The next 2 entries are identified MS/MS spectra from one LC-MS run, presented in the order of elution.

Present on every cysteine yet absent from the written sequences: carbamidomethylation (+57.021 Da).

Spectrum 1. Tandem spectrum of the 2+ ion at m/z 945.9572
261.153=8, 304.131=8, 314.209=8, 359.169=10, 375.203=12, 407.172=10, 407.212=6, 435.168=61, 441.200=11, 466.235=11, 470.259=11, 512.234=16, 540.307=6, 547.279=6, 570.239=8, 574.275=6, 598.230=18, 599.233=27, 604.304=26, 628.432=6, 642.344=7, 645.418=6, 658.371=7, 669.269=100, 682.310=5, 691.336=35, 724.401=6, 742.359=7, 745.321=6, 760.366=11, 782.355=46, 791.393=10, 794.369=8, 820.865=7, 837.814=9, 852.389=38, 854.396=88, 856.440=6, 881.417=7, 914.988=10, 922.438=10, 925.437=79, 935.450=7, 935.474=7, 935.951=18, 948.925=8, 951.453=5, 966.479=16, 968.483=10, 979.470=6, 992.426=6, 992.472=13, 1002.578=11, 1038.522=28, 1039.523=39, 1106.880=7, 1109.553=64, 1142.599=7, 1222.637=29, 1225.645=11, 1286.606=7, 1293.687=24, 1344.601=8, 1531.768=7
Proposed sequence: [Delta:H(2)C(2)]-YGGMYALALAYSGTANNK (good)
Mass error: +0.9 ppm; Matched intensity: 59%
Fragment annotation: 261.153 [y2], 304.131 [b3], 375.203 [y3], 407.172 [a4], 435.168 [b4], 547.279 [y5], 570.239 [a5], 598.230 [b5], 604.304 [y6], 669.269 [b6], 691.336 [y7], 782.355 [b7], 854.396 [y8], 925.437 [y9], 966.479 [b9], 1038.522 [y10], 1109.553 [y11], 1222.637 [y12], 1293.687 [y13]

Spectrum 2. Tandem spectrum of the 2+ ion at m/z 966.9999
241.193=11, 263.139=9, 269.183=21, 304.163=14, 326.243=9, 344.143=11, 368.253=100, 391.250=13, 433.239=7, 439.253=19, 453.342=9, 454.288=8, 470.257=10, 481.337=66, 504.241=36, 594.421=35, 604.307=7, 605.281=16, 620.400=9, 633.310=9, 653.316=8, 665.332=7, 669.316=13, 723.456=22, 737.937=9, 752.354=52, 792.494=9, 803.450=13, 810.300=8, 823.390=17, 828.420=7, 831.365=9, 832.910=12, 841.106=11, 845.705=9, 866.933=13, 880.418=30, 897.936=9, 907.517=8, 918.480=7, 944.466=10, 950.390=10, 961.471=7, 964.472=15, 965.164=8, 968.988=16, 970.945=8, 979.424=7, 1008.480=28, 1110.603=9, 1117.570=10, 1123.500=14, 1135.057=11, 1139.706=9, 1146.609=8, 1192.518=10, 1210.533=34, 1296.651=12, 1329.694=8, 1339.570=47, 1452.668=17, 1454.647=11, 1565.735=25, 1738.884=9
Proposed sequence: [Acetyl]-LLVIIESDQGAFTAEER (good)
Mass error: +0.6 ppm; Matched intensity: 63%
Fragment annotation: 241.193 [a2], 269.183 [b2], 304.163 [y2], 326.243 [internal-LVI], 368.253 [b3], 453.342 [a4], 481.337 [b4], 504.241 [y4], 594.421 [b5], 605.281 [y5], 723.456 [b6], 752.354 [y6], 792.494 [b7-H2O], 823.390 [y7], 832.910 [y15++], 880.418 [y8], 907.517 [b8-H2O], 1008.480 [y9], 1110.603 [b10], 1123.500 [y10], 1192.518 [y11-H2O], 1210.533 [y11], 1339.570 [y12], 1452.668 [y13], 1565.735 [y14]

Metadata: Biological source: Arabidopsis thaliana. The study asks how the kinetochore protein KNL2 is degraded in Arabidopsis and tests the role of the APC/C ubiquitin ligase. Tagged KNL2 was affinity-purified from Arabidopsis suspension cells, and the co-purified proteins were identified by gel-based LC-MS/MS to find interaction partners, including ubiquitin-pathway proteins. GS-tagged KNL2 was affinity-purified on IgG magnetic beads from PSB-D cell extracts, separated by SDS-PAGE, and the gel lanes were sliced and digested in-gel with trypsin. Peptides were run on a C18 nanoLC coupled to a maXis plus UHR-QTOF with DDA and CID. Recorded for this sample: extract: IgG bead affinity purification, in-gel tryptic digest. The peptides result from digestion with trypsin. Source instrument: maXis.